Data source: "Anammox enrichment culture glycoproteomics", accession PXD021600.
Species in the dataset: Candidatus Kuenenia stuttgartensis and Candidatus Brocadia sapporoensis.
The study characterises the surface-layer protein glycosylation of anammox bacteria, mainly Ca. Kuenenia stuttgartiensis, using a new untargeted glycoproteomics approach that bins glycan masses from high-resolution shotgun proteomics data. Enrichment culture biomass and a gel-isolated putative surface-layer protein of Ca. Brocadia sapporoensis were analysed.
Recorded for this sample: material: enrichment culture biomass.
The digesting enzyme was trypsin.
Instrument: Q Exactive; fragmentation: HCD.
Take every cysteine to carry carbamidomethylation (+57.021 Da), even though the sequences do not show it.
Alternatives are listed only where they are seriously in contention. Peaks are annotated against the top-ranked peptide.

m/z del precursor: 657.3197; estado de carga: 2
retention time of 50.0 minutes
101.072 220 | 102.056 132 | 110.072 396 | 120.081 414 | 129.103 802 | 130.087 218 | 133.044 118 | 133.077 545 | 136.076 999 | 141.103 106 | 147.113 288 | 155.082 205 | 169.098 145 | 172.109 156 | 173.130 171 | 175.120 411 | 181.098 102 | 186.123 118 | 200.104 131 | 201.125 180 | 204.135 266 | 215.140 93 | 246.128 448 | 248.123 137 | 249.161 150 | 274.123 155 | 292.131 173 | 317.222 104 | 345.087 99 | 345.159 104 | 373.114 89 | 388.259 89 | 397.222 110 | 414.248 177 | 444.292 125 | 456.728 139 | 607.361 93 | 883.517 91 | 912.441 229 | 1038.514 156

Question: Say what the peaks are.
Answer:
101.07 → a1
120.08 → F immonium
129.10 → y1-18
130.09 → y1-17
133.04 → C(cam) immonium
136.08 → Y immonium
147.11 → y1
172.11 → a2
186.12 → y2-18
200.10 → b2
204.14 → y2
317.22 → y3
345.16 → b3-18
388.26 → y4

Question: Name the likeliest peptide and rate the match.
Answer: QAYQCFQALGK
P(correct): 99%